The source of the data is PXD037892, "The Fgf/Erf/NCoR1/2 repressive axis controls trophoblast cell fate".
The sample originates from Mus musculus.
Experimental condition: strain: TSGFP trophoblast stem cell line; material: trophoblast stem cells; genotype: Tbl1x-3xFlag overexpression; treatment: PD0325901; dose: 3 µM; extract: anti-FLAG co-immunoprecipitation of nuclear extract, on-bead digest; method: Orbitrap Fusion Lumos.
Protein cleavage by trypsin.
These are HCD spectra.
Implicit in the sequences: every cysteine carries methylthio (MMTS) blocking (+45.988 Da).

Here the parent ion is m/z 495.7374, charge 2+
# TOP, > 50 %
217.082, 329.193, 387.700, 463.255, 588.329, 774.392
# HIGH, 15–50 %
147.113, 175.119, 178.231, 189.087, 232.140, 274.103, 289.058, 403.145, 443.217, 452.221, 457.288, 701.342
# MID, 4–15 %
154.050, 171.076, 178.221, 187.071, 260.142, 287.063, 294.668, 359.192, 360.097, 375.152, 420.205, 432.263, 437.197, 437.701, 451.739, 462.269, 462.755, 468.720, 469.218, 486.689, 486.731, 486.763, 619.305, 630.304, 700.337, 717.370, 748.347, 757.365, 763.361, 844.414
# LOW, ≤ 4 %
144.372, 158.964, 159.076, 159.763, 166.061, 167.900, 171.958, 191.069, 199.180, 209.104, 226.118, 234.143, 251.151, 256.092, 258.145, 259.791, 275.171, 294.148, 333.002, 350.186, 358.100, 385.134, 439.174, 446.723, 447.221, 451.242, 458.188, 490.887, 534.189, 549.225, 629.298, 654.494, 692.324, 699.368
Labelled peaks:
y1	175.119
y2	232.140
y3	329.193
y4	457.288
y5	588.329
y5^2+	294.668
y6	717.370
y6^2+	359.192
y7	774.392
y7^2+	387.700
y8^2+	452.221
b2	217.082
b3	274.103
b4	403.145
b5	534.189
y6-H2O^2+	350.186
y7-NH3	757.365
y8-H2O^2+	443.217
b3-H2O	256.092
b4-H2O	385.134
a2	189.087
a4	375.152
precursor-H2O^2+	486.731
int EG-CO	159.076
int EG	187.071
int MK	260.142
Plausible peptides:
1. SEGEMKPGR - 99%
Molecular formula: C39H67N13O15S
Bond coverage: 8 of 8
Source protein: Activated RNA polymerase II transcriptional coactivator p15 (Sub1, P11031)
Observed mass: 989.460 Da
Specificity: one end was not made by the enzyme